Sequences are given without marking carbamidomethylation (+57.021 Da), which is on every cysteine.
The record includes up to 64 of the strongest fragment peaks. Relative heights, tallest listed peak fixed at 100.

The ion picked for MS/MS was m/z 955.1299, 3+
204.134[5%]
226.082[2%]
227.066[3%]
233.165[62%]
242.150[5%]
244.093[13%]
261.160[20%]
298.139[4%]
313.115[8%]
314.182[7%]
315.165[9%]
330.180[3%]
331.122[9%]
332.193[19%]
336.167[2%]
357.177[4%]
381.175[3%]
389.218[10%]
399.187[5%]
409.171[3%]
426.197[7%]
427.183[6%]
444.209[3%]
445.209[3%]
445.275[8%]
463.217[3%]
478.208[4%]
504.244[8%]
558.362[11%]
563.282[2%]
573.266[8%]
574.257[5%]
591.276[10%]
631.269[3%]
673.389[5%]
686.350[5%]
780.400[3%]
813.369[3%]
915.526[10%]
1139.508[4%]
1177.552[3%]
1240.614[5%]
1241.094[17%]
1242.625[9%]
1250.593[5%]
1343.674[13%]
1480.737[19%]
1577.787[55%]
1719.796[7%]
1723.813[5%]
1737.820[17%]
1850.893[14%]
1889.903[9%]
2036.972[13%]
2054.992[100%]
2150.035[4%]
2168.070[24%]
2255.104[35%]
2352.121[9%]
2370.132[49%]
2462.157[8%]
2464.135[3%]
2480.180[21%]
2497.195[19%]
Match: no confident match

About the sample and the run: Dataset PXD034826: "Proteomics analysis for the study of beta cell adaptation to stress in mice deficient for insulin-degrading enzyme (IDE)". Derived from Mus musculus. Experimental condition: strain: NOD; material: pancreatic islets. Digestion was done with trypsin. Instrument | timsTOF. Fragment m/z values are singly charged equivalents where a charge could be assigned, and as recorded otherwise.